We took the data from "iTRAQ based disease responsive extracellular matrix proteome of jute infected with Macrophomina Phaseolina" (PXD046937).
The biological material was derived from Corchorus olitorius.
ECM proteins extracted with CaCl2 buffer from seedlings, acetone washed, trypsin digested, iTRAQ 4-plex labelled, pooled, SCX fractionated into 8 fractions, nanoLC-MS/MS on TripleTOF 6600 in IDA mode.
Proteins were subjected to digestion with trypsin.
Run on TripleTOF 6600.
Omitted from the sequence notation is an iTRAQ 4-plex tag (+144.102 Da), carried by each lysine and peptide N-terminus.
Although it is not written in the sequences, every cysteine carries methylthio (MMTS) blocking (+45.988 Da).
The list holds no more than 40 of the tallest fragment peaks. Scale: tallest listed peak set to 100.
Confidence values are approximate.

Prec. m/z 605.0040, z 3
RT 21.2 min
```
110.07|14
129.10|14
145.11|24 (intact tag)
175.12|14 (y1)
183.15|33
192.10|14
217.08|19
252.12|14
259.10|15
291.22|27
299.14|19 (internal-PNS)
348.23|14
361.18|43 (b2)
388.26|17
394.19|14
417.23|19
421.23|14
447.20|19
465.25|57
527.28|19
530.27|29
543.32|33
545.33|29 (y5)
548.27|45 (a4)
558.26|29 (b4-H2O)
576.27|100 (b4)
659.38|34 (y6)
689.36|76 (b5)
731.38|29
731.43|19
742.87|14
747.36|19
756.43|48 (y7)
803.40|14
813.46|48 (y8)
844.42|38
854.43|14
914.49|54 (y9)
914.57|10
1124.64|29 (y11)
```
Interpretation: TDSQIPLTGPNSIIGR
How sure: very high, 99%
Mods: only the fixed ones; Monoisotopic mass: 1811.9863 Da; Cleavages seen: 9 of 15; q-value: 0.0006; Protein match: Superoxide dismutase [Cu-Zn] (COLO4_36053, A0A1R3GB52); Protein positions: 99-114; Species: Corchorus olitorius; Observed mass: 1811.990 Da